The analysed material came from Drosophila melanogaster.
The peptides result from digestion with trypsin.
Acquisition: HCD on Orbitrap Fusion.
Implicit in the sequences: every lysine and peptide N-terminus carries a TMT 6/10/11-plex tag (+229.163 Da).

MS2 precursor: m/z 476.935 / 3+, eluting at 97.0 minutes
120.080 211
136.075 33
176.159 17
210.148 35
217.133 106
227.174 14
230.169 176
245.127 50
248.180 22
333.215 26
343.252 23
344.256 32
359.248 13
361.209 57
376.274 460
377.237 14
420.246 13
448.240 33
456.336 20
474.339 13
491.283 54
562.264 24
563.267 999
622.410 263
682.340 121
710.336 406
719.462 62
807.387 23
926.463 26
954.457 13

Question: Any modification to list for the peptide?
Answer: Negative.

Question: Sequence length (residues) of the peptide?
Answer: Residue count: 8.

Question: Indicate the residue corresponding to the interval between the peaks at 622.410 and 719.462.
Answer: That is a gap of 97.052, so it matches proline (P) (residue mass 97.053).

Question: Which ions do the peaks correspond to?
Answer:
| m/z | ion |
|---|---|
| 376.274 | y1+ |
| 622.410 | y3+ |
| 719.462 | y4+ |
| 491.283 | y6++ |
| 361.209 | b1+ |
| 448.240 | b2+ |
| 563.267 | b3+ |
| 710.336 | b4+ |
| 807.387 | b5+ |
| 954.457 | b6+ |
| 359.248 | y1-NH3+ |
| 333.215 | a1+ |
| 420.246 | a2+ |
| 682.340 | a4+ |
| 926.463 | a6+ |
| 217.133 | internal FP-CO |
| 245.127 | internal FP |
| 120.080 | F immonium |
| 230.169 | whole tag |

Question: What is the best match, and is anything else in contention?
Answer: MSDFPFVK
Conf.: 99%
Competing matches: none

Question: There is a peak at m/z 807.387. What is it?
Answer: m/z 807.387 is due to b5+, that is, the first 5 residues (MSDFP), charge 1+.